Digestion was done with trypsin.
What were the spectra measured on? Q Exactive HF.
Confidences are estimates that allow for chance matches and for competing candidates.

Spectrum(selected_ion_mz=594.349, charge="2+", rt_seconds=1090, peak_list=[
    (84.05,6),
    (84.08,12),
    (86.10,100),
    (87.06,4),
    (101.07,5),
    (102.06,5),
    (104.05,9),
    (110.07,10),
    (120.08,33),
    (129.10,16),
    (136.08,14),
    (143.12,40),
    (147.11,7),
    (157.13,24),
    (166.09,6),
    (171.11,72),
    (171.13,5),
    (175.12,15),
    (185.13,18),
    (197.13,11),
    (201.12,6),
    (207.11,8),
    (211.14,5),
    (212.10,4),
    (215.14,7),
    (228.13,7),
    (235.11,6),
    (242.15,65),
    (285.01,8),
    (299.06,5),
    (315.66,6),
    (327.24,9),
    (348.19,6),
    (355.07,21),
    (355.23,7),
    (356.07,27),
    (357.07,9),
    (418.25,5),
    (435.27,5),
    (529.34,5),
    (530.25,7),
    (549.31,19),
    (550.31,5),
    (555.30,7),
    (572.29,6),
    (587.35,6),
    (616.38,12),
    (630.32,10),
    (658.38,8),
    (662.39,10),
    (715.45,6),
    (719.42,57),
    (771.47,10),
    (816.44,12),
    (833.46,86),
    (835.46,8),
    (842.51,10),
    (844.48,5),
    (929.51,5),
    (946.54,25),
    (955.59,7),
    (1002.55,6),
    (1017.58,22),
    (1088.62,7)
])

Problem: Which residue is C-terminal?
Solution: F (phenylalanine).

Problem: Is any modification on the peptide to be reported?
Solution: Nope.

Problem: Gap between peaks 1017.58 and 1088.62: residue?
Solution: Gap: 71.04 | Match: alanine (A) | Residue mass: 71.04

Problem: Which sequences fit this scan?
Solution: VAALNGLNRLF
Confidence: very strong, 99%

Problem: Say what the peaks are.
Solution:
m/z 86.10: immonium L/I
m/z 833.46: y7
m/z 171.11: b2
m/z 242.15: b3
m/z 719.42: y6
m/z 143.12: a2
m/z 120.08: immonium F
m/z 946.54: y8
m/z 157.13: int(AL-CO)
m/z 1017.58: y9
m/z 549.31: y4
m/z 185.13: int(AL)
m/z 816.44: y7-NH3
m/z 662.39: y5
m/z 327.24: a4
m/z 228.13: int(LN)
m/z 1088.62: y10
m/z 355.23: b4
m/z 166.09: y1
m/z 418.25: y3-NH3
m/z 435.27: y3
m/z 929.51: y8-NH3
m/z 87.06: immonium N

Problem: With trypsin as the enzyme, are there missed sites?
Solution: 1, C-terminal to R9.